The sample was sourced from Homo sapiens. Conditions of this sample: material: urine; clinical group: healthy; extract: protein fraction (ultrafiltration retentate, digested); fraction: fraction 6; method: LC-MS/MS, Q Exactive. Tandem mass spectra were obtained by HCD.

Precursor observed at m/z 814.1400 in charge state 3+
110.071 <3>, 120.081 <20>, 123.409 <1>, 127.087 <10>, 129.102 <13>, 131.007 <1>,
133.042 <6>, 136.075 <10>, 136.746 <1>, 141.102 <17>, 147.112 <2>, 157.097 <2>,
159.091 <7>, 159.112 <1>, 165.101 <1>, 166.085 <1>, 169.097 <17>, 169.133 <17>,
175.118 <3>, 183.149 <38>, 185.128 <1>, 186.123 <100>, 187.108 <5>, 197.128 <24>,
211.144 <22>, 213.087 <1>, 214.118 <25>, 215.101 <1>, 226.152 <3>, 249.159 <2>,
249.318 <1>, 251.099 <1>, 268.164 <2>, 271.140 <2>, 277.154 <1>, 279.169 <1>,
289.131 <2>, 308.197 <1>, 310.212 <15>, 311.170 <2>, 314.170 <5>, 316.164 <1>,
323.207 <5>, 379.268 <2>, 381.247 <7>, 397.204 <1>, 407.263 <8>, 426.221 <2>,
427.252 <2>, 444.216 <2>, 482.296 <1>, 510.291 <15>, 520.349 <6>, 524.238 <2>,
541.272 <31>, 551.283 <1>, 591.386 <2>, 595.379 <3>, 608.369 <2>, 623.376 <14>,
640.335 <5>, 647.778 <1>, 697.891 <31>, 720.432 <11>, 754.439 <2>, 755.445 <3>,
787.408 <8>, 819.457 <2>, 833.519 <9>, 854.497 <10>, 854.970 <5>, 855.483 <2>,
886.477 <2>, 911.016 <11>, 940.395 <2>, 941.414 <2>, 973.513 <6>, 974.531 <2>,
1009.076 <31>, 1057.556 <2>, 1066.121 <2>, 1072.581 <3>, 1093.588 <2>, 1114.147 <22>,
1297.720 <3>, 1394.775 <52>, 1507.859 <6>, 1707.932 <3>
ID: NVPLPVIAELPPKVSVFVPPRDG
ID confidence: high
Alternatives: nothing close
Chemical formula: C115H186N28O30
Theoretical neutral mass: 2439.3890 Da
Error: +3.8 ppm
Intensity explained: 78%
Bond coverage: 15 of 22
Order not shown by the fragments: N1-V2, P5-V6, A8-E9, P12-K13, P20-G23
Peak labels:
  186.123 a2
  1394.775 y13
  183.149 internal PL-CO
  1009.076 y19++
  541.272 y5
  697.891 y13++
  214.118 b2
  197.128 internal VP
  1114.147 y21++
  211.144 internal PL
  120.081 imm. F
  169.097 internal VS-H2O
  169.133 internal VP-CO
  510.291 internal PVIAE
  310.212 internal VPL
  623.376 internal PVIAEL
  911.016 y17++
  407.263 internal VPLP
  787.408 y7
  381.247 internal PVIA
  973.513 y9
  1507.859 y14
  520.349 internal PLPVI
  187.108 internal VS
  314.170 internal IAE
  323.207 internal PPK
  640.335 y6
  1707.932 y16
  1072.581 y10
  226.152 internal PK
  1297.720 y12
  754.439 y14++
  591.386 internal PLPVIA
  444.216 y4
  311.170 b3
  886.477 y8
  427.252 internal IAEL
  271.140 y5++
  308.197 internal PLP
  185.128 internal IA
  159.112 internal VS-CO